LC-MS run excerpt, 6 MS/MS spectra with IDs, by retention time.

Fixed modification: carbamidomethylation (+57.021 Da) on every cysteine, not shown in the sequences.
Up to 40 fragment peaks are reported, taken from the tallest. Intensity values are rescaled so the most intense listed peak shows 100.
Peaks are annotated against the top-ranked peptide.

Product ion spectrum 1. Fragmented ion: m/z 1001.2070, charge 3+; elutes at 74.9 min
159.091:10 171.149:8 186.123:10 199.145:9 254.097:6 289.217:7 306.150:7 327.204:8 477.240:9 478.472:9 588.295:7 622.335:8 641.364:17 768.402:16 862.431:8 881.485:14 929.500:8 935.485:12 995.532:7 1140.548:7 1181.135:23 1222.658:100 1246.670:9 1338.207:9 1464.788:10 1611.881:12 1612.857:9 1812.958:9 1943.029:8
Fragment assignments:
171.149 → a2
186.123 → internal GK
199.145 → b2
327.204 → b3
477.240 → y5
641.364 → b6
768.402 → y7
881.485 → y8
995.532 → p-NH3(3+)
1181.135 → y22(2+)
1222.658 → y11
1338.207 → y25(2+)
1464.788 → y14
1611.881 → y15
1943.029 → y18
Suggested sequence: VVQGKEPAHLMSLFGGKPMIIYKGGTSR (confidence 0.90)
Formula: C135H221N37O36S2
Error: -1.7 ppm
Matched intensity: 69%
Bonds covered: 10 of 27
Species: Homo sapiens
Observed mass: 3000.599 Da

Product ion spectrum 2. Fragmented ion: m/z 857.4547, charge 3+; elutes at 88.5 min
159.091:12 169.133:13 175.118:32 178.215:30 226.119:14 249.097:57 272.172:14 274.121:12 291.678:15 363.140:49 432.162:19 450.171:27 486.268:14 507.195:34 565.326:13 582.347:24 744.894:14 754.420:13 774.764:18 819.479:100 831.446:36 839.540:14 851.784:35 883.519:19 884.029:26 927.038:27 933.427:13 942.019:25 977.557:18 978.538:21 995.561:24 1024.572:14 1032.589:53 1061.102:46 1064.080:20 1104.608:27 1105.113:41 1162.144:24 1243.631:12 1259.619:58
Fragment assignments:
175.118 → y1
249.097 → b2
291.678 → y5(2+)
363.140 → b3
432.162 → b4-H2O
450.171 → b4
507.195 → b5
565.326 → y5-NH3
582.347 → y5
754.420 → y7
774.764 → y23(3+)
819.479 → y16(2+)
851.784 → p-NH3(3+)
883.519 → y17(2+)
927.038 → y18(2+)
933.427 → b9
977.557 → y10-H2O
978.538 → y10-NH3
995.561 → y10
1032.589 → y20(2+)
1061.102 → y21(2+)
1104.608 → y22(2+)
1105.113 → y22(2+) isotope
Suggested sequence: [-17.0265]-QHNSGPNSKPVVSFIAGLTAPPGRR (confidence 0.90)
Formula: C113H180N36O33
Error: -3.5 ppm
Matched intensity: 67%
Bonds covered: 11 of 24
Species: Homo sapiens
Observed mass: 2569.342 Da

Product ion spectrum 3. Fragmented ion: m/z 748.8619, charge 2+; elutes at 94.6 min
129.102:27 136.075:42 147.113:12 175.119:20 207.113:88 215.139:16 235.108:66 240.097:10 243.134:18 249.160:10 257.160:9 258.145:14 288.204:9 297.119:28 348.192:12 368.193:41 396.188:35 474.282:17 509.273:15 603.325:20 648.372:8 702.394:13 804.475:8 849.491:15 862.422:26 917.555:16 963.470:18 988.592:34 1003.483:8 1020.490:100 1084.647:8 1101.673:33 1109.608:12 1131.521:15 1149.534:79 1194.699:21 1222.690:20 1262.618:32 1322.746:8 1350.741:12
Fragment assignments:
136.075 → immonium Y
175.119 → y1
207.113 → a2
215.139 → internal LE-CO
235.108 → b2
243.134 → internal LE
288.204 → y2
348.192 → b3
474.282 → y3
603.325 → y4
702.394 → y5
862.422 → y6
963.470 → y7
1020.490 → y8
1131.521 → y9-H2O
1149.534 → y9
1262.618 → y10
Suggested sequence: AYLEGTCVEWLR (confidence 0.99)
Formula: C67H101N17O20S
Error: -2.5 ppm
Matched intensity: 59%
Bonds covered: 10 of 11
Species: Homo sapiens
Observed mass: 1495.709 Da

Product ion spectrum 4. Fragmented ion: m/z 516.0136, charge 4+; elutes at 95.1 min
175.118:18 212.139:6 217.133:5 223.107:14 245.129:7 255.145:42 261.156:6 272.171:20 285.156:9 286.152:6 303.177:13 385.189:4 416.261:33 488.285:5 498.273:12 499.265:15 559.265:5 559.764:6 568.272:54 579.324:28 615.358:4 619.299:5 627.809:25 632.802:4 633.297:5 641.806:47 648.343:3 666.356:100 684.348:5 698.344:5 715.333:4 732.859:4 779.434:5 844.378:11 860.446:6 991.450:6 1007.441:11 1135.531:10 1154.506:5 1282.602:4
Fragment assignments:
175.118 → y1
286.152 → y2-NH3
303.177 → y2
416.261 → y3
559.265 → b10-H2O(2+)
559.764 → b10-NH3(2+)
568.272 → b10(2+)
579.324 → y4
632.802 → b11-H2O(2+)
633.297 → b11-NH3(2+)
641.806 → b11(2+)
648.343 → y5-H2O
666.356 → y5
698.344 → b12(2+)
732.859 → b13-H2O(2+)
779.434 → y6
1135.531 → b10
1282.602 → b11
Suggested sequence: KYEGGRELSDFISYLQR (confidence 0.90)
Formula: C92H141N25O29
Error: -3.6 ppm
Matched intensity: 61%
Bonds covered: 7 of 16
Species: Homo sapiens
Observed mass: 2060.025 Da

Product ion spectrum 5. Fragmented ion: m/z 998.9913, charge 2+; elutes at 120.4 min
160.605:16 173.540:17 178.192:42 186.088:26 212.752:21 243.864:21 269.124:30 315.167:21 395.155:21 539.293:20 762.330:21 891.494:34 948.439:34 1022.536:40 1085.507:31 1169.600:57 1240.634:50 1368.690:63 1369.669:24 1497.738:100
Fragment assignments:
186.088 → b2
269.124 → b3-H2O
315.167 → internal TNV
891.494 → y8
1022.536 → y9
1169.600 → y10
1240.634 → y11
1368.690 → y12
1497.738 → y13
Suggested sequence: NATNVEQAFMTMAAEIKK (confidence 0.90)
Formula: C85H141N23O28S2
Error: -3.9 ppm
Matched intensity: 61%
Bonds covered: 7 of 17
Observed mass: 1995.968 Da

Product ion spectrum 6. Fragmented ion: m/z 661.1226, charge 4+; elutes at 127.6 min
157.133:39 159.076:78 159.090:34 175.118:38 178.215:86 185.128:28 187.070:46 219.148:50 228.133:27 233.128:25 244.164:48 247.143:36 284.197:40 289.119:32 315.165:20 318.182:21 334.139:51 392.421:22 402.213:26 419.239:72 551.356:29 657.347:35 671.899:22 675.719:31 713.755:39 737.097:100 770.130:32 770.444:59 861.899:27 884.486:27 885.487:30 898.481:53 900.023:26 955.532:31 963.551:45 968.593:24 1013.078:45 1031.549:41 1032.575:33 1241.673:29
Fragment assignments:
159.076 → a2
187.070 → b2
284.197 → internal VAI
315.165 → internal VQS
318.182 → internal AFV
334.139 → b3
551.356 → y4
675.719 → y17(3+)
737.097 → y19(3+)
770.130 → y20(3+)
884.486 → y7
885.487 → y7 isotope
963.551 → y16(2+)
1013.078 → y17(2+)
1031.549 → y8
1241.673 → y10
Suggested sequence: DAFVAIVQSVKNKPLFFADKLYK (confidence 0.90)
Formula: C127H197N29O32
Error: -2.5 ppm
Matched intensity: 42%
Bonds covered: 9 of 22
Species: Homo sapiens
Observed mass: 2640.461 Da

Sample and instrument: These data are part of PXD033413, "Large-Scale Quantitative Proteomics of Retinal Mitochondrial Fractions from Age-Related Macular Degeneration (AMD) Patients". Organism of origin: Homo sapiens. Sample details: material: retinal pigment epithelium, organelle-enriched fraction; clinical group: no AMD (Minnesota Grading System stage 1). Digestion enzyme: trypsin. Data were collected on Orbitrap Fusion Lumos.